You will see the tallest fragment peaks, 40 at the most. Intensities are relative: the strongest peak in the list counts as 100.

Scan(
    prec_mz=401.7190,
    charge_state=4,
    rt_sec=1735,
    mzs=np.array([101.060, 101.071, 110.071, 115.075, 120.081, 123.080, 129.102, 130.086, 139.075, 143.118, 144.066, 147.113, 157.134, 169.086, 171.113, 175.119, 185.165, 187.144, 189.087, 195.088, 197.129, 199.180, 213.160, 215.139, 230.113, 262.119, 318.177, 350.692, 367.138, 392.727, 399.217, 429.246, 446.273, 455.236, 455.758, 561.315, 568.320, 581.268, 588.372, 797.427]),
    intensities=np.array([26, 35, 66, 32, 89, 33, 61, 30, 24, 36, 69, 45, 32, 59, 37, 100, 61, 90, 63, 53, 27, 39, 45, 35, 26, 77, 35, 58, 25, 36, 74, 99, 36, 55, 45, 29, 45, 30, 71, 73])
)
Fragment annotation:
  399.217 y7++
  797.427 y7
  110.071 Imm-H
  189.087 a2
  129.102 y1-H2O
  455.236 y4
  568.320 y5
  455.758 y8++
  147.113 y1
  101.071 Imm-Q
  318.177 y3
  581.268 b6
  130.086 y1-NH3
Hits: {"DTGHVAIITQLHGNK": 0.99}
Chemical formula: C69H114N22O22; Monoisotopic mass: 1602.8478 Da; Bond coverage: 7 of 14

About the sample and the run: The protease here was trypsin. Instrument and fragmentation method: Orbitrap Exploris 480, HCD.